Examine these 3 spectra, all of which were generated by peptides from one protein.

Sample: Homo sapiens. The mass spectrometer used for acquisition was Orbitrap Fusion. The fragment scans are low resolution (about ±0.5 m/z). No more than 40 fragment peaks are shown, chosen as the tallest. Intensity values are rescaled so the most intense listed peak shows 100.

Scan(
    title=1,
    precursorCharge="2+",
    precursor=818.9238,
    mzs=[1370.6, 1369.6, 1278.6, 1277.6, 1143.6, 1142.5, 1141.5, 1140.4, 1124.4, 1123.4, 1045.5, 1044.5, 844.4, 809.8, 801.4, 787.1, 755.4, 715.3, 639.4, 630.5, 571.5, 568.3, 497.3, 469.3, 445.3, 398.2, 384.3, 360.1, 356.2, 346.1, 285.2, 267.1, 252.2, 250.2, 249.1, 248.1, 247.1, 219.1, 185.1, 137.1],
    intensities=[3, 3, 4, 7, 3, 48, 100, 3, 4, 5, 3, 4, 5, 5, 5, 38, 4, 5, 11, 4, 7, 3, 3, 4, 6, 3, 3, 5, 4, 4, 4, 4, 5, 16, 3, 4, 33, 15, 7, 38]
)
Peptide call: VFLK[+8.0142]PAEENSGNASR[+10.0083], 0.99
Matched peaks: 185.1 (y1), 219.1 (a2), 247.1 (b2), 360.1 (b3), 497.3 (y5-NH3), 571.5 (y11²⁺), 639.4 (y12²⁺), 715.3 (y7), 844.4 (y8), 1044.5 (y10), 1045.5 (y10 iso1), 1141.5 (y11), 1142.5 (y11 iso1)

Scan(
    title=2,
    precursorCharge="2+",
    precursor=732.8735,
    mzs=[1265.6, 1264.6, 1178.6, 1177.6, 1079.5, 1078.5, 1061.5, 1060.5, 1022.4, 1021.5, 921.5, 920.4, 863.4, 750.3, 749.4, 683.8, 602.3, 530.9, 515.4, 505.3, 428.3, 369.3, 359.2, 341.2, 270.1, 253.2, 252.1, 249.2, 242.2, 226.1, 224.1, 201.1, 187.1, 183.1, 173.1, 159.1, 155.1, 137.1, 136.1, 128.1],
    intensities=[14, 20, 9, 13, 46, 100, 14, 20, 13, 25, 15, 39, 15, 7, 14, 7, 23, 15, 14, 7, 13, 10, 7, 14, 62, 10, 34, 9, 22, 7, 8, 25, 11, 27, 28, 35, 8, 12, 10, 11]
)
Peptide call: VTSVGTGNFSSSVSK[+8.0142], 0.99
Matched peaks: 137.1 (y1-H2O), 155.1 (y1), 173.1 (a2), 183.1 (b2-H2O), 201.1 (b2), 224.1 (y2-H2O), 242.2 (y2), 270.1 (b3-H2O), 341.2 (y3), 359.2 (a4), 369.3 (b4-H2O), 428.3 (y4), 515.4 (y5), 530.9 (y11-H2O²⁺), 602.3 (y6 or b7), 683.8 (y14²⁺), 749.4 (y7), 750.3 (y7 iso1), 863.4 (y8 or b9), 920.4 (y9), 921.5 (y9 iso1), 1021.5 (y10), 1022.4 (y10 iso1), 1060.5 (y11-H2O), 1078.5 (y11), 1079.5 (y11 iso1), 1177.6 (y12), 1178.6 (y12 iso1), 1264.6 (y13), 1265.6 (y13 iso1)

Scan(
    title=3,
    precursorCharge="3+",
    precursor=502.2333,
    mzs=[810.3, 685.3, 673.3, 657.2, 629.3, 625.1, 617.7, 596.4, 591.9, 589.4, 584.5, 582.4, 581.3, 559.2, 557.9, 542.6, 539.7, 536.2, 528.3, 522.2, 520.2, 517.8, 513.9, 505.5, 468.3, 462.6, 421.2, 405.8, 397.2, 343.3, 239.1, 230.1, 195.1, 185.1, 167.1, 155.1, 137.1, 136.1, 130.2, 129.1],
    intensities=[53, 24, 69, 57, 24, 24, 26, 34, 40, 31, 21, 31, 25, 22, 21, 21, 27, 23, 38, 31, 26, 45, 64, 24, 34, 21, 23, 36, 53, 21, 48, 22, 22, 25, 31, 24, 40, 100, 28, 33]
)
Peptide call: R[+10.0083]TEMEYYTHEK[+8.0142], 0.99
Matched peaks: 136.1 (imm Y), 155.1 (y1), 343.3 (y5²⁺), 397.2 (b3), 421.2 (y3), 522.2 (y4), 528.3 (b4), 542.6 (b8²⁺), 657.2 (b5), 685.3 (y5)

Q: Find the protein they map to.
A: Ligand-dependent nuclear receptor-interacting factor 1 (LRIF1, Q5T3J3).

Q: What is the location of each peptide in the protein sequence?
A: VFLKPAEENSGNASR (8-22), VTSVGTGNFSSSVSK (120-134), RTEMEYYTHEK (692-702).

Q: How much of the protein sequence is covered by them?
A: 41 of 769 residues; coverage 5%.